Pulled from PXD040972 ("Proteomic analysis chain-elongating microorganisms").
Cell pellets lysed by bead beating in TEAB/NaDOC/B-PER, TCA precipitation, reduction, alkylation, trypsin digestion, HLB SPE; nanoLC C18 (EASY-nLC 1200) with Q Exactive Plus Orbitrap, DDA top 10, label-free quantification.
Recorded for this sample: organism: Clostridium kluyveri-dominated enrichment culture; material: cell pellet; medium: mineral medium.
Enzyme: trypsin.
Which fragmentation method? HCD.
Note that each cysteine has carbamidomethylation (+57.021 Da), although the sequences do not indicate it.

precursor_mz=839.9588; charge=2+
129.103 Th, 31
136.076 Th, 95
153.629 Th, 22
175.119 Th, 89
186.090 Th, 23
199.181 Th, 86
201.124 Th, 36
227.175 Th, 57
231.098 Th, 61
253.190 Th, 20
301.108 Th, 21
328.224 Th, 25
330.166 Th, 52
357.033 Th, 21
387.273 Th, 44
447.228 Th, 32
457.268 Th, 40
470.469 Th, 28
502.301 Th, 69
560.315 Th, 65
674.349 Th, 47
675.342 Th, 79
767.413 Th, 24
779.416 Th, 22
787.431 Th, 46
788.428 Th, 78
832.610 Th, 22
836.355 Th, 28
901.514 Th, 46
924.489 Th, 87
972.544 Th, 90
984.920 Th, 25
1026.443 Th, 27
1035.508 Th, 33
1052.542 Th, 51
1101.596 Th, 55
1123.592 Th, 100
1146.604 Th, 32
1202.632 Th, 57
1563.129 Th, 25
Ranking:
1. IITEVAQHLGDDIVR 99%
Modifications: none
Molecular formula: C73H123N21O24
Measured neutral mass: 1677.903 Da
Stretches of unproven order: G10-D11, I13-V14
Peak labels:
m/z 1123.592: y10
m/z 175.119: y1
m/z 924.489: y8
m/z 199.181: a2
m/z 502.301: y4
m/z 231.098: int TE
m/z 227.175: b2
m/z 330.166: int TEV
m/z 1052.542: y9
m/z 674.349: y6
m/z 787.431: y7
m/z 387.273: y3
m/z 457.268: b4
m/z 328.224: b3